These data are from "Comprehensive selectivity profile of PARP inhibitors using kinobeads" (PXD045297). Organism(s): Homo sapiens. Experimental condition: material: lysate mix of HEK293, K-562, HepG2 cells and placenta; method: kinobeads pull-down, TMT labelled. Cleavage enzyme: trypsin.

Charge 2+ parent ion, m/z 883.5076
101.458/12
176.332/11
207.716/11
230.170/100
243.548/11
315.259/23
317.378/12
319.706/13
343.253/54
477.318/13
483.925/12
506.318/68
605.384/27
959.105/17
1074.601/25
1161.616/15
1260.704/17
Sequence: (tmt)-LYVSPEVQGSTK(tmt), probable
Formula: C74[13C]8H134N16[15N]2O24 | Intensity explained: 78% | Precursor neutral mass: 1765.001 Da | Residues whose order the peaks leave open: P5-S10, T11-K12
Assignments:
tag ion 230.17
b2 506.32
b1 343.25
b3 605.38
y8 1074.60
a1 315.26
y10 1260.70
y9 1161.62
y2 477.32